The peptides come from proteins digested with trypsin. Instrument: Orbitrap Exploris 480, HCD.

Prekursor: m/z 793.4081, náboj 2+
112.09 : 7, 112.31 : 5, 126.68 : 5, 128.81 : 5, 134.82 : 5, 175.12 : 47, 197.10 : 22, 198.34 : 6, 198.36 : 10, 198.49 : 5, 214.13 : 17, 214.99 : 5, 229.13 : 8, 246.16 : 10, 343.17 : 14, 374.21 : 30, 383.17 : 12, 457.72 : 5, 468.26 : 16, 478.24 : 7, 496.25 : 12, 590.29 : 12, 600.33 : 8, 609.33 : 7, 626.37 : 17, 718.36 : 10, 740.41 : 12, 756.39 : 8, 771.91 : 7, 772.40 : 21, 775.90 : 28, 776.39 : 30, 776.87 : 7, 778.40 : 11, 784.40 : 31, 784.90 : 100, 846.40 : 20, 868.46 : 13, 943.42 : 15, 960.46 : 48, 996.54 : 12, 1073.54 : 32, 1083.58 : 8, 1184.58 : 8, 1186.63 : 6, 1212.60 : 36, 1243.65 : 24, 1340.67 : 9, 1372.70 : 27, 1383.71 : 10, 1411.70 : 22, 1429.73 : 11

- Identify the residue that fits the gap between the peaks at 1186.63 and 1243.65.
  Gap of 57.02 observed, consistent with residue mass 57.02 for glycine (G).

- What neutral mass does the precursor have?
  Evaluating 2 × (m/z − 1.00728) gives 1584.802 Da.

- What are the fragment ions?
  112.09 (Imm-R-NH3); 175.12 (y1); 197.10 (b2-NH3); 214.13 (b2); 229.13 (y2-NH3); 246.16 (y2); 343.17 (b3); 374.21 (y3); 383.17 (b4-NH3); 496.25 (b5-NH3); 590.29 (y5); 609.33 (b6-NH3); 626.37 (b6); 718.36 (y6); 740.41 (b7); 756.39 (y13-NH3++); 784.40 (prec-H2O++); 784.90 (prec-NH3++); 846.40 (y7); 868.46 (b8); 943.42 (y8-NH3); 960.46 (y8); 996.54 (b9); 1073.54 (y9); 1083.58 (b10); 1186.63 (y10); 1212.60 (b11); 1243.65 (y11); 1340.67 (b12); 1372.70 (y12); 1383.71 (a13); 1411.70 (b13)

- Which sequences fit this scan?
  GREGIINQQSEQAR (confidence 99%)